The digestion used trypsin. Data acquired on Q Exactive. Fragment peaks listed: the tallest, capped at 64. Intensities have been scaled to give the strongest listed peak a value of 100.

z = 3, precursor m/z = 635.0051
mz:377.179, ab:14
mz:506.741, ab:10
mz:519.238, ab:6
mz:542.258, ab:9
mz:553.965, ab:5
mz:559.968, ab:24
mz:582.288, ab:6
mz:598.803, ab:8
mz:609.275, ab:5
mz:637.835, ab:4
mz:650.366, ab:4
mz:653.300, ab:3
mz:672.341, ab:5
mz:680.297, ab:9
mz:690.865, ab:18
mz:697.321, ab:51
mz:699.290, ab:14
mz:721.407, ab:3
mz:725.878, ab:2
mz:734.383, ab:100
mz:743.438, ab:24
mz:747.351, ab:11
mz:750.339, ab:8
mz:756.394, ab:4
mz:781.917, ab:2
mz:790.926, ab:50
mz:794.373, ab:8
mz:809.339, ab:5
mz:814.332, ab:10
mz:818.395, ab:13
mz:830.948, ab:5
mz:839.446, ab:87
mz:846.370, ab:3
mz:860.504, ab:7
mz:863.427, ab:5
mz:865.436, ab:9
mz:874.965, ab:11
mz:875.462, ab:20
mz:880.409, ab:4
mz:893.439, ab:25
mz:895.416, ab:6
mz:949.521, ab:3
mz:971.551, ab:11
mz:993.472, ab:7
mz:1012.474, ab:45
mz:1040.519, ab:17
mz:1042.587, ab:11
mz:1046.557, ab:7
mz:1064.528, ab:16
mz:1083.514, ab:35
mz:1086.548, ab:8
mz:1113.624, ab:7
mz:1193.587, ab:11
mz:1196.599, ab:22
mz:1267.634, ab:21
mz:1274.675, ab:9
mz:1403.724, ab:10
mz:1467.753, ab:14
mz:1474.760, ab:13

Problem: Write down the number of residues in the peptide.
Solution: It contains 19 residues.

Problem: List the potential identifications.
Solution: GPAPLSLALAH(+57.02)ADIDEAGK
Confidence in the match: fairly confident

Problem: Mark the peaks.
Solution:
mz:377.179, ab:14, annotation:?
mz:506.741, ab:10, annotation:y9++
mz:519.238, ab:6, annotation:?
mz:542.258, ab:9, annotation:y10++
mz:553.965, ab:5, annotation:?
mz:559.968, ab:24, annotation:y16+++
mz:582.288, ab:6, annotation:?
mz:598.803, ab:8, annotation:y11++
mz:609.275, ab:5, annotation:?
mz:637.835, ab:4, annotation:?
mz:650.366, ab:4, annotation:?
mz:653.300, ab:3, annotation:?
mz:672.341, ab:5, annotation:?
mz:680.297, ab:9, annotation:?
mz:690.865, ab:18, annotation:y13++
mz:697.321, ab:51, annotation:?
mz:699.290, ab:14, annotation:?
mz:721.407, ab:3, annotation:?
mz:725.878, ab:2, annotation:?
mz:734.383, ab:100, annotation:y14++
mz:743.438, ab:24, annotation:?
mz:747.351, ab:11, annotation:y7
mz:750.339, ab:8, annotation:?
mz:756.394, ab:4, annotation:?
mz:781.917, ab:2, annotation:y15-H2O++
mz:790.926, ab:50, annotation:y15++
mz:794.373, ab:8, annotation:?
mz:809.339, ab:5, annotation:?
mz:814.332, ab:10, annotation:?
mz:818.395, ab:13, annotation:y8
mz:830.948, ab:5, annotation:?
mz:839.446, ab:87, annotation:y16++
mz:846.370, ab:3, annotation:?
mz:860.504, ab:7, annotation:?
mz:863.427, ab:5, annotation:?
mz:865.436, ab:9, annotation:?
mz:874.965, ab:11, annotation:y17++
mz:875.462, ab:20, annotation:y17++ isotope
mz:880.409, ab:4, annotation:?
mz:893.439, ab:25, annotation:?
mz:895.416, ab:6, annotation:?
mz:949.521, ab:3, annotation:?
mz:971.551, ab:11, annotation:?
mz:993.472, ab:7, annotation:?
mz:1012.474, ab:45, annotation:y9
mz:1040.519, ab:17, annotation:?
mz:1042.587, ab:11, annotation:?
mz:1046.557, ab:7, annotation:?
mz:1064.528, ab:16, annotation:?
mz:1083.514, ab:35, annotation:y10
mz:1086.548, ab:8, annotation:?
mz:1113.624, ab:7, annotation:?
mz:1193.587, ab:11, annotation:?
mz:1196.599, ab:22, annotation:y11
mz:1267.634, ab:21, annotation:y12
mz:1274.675, ab:9, annotation:?
mz:1403.724, ab:10, annotation:?
mz:1467.753, ab:14, annotation:y14
mz:1474.760, ab:13, annotation:?